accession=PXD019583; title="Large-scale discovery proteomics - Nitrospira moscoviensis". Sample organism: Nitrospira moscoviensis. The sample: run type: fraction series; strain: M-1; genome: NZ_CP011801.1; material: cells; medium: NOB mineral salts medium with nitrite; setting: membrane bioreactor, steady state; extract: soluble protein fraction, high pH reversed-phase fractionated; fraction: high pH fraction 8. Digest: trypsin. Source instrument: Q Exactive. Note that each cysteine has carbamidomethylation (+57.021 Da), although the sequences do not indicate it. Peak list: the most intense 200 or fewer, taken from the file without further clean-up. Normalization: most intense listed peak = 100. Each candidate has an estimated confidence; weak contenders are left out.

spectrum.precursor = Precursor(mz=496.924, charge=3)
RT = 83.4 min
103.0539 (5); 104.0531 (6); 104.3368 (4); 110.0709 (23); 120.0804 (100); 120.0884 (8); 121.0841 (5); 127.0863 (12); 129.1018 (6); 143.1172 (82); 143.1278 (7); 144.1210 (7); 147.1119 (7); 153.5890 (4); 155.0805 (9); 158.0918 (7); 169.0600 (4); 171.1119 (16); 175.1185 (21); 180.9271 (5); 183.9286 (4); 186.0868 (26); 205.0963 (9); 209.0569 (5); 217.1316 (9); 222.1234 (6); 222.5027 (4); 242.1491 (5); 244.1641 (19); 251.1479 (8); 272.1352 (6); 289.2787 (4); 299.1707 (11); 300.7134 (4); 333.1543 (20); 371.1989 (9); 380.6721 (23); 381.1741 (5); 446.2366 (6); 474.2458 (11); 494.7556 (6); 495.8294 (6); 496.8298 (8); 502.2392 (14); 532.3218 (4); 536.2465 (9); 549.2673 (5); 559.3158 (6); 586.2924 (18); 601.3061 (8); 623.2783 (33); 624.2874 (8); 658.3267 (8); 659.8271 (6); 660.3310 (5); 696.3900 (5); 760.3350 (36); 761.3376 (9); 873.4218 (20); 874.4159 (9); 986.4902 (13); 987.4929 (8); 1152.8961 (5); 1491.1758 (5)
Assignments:
175.12 y1 +R
536.25 y4 +MTE
623.28 y5 +S
760.34 y6 +H
380.67 y6^2
873.42 y7 +L
586.29 y10^2 +GQL
659.83 y11^2 +F
171.11 b2 +GL
158.09 y1-NH3
549.27 y9-NH3^2
143.12 a2
186.09 int GQ
205.10 int FG
242.15 int QL
251.15 int LH
299.17 int GQL
333.15 int FGQ
446.24 int LFGQ
104.05 immonium M
110.07 immonium H
120.08 immonium F
121.08 immonium F isotope
144.12 a2 isotope
381.17 y6^2 isotope
624.29 y5 isotope
660.33 y11^2 isotope
761.34 y6 isotope
Match: GLFGQLLHSMTER
Confidence: confident, 99%
Other possibilities: -
Chemical formula: C65H105N19O19S | Monoisotopic mass: 1487.7555 Da | Intensity explained: 67% | Bonds covered: 7 of 12 | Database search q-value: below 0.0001 | Protein's organism: Nitrospira moscoviensis | Order not shown by the fragments: G1-L2, G4-L6, M10-E12
Likely interfering peptide: RDVMVGPFTGPLAHLFPK [z=4] - y1 147.11, y2 244.16, b2 272.14, b3 371.20, b4 502.24, b5 601.31, b6 658.33